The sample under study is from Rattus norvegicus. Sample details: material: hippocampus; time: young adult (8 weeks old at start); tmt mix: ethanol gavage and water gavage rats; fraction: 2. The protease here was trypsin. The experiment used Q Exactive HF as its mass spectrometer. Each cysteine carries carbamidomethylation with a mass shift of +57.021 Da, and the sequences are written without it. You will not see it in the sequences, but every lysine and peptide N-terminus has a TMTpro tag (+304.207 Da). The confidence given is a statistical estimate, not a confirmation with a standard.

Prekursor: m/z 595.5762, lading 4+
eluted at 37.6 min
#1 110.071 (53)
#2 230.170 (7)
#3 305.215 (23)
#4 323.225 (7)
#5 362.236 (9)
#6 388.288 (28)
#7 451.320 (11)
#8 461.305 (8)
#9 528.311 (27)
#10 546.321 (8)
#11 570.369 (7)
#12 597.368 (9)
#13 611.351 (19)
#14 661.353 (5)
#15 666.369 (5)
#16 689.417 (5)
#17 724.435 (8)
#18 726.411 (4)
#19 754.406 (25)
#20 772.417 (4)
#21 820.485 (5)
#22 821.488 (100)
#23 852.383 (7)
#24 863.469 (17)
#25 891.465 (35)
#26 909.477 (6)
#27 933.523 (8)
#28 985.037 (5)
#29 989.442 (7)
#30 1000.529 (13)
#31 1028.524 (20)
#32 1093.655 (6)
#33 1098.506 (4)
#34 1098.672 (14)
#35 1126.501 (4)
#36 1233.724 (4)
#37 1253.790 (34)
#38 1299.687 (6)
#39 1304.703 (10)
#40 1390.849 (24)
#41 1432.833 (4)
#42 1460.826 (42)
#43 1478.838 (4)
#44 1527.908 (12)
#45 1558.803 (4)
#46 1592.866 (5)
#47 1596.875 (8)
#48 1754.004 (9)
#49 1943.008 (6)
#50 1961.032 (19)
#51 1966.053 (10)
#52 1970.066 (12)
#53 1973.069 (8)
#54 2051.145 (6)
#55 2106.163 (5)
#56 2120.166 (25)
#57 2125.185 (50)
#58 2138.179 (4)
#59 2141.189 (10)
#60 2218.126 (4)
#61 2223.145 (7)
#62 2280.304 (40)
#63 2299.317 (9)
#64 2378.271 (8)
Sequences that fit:
1) GPS[Phospho]PEHHKPLCK	99%
Modified residues: phosphorylation on S3
Formula: C84[13C]21H171N22[15N]6O29PS
Error: +0.2 ppm
Share of listed intensity explained: 55%
Bond coverage: 9 of 11
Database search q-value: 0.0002
Source protein: Coiled-coil domain containing 85A (Ccdc85a, A0ABK0LS67)
Location: 271-282
Taxon: Rattus norvegicus
Peak identities: immonium H = 110.071; intact tag = 305.215; b1 = 362.236; y1 = 451.320; b3-H3PO4 = 528.311; int HK = 570.369; y2 = 611.351; y3 = 724.435; b5-H3PO4 = 754.406; y4 = 821.488; b5 = 852.383; b6-H3PO4 = 891.465; int PEHHK = 933.523; b6 = 989.442; y11-H2O(2+) = 1000.529; b7-H3PO4 = 1028.524; a7 = 1098.506; b7 = 1126.501; y5 = 1253.790; y6 = 1390.849; b8-H3PO4 = 1460.826; y7 = 1527.908; b8 = 1558.803; y9 = 1754.004